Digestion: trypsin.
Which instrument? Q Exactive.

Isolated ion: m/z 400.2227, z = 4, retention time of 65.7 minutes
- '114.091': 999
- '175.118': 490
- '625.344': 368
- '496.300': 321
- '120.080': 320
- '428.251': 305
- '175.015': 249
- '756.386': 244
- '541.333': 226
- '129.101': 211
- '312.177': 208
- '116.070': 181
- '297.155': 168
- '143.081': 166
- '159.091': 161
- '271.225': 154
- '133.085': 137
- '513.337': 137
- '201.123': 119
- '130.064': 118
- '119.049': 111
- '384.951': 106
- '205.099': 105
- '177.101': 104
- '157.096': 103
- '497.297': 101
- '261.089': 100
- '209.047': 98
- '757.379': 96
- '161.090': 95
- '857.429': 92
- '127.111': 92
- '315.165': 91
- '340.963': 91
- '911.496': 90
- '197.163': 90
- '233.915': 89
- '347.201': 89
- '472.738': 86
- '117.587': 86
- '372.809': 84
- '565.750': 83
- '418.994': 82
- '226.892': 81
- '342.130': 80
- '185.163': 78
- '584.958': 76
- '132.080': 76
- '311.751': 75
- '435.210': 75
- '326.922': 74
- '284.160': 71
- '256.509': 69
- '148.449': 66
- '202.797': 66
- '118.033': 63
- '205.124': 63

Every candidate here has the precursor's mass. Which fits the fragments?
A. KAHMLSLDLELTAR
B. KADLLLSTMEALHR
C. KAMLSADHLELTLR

Pick B, KADLLLSTMEALHR. Totals of matched b and y ions: 2 for A, 10 for B and 1 for C.

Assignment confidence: 0.99
Interpreted peaks: 175.118 [y1], 312.177 [y2], 496.300 [y4], 625.344 [y5], 756.386 [y6], 857.429 [y7], 472.738 [y8++], 315.165 [b3], 428.251 [b4], 541.333 [b5], 297.155 [b3-H2O], 513.337 [a5]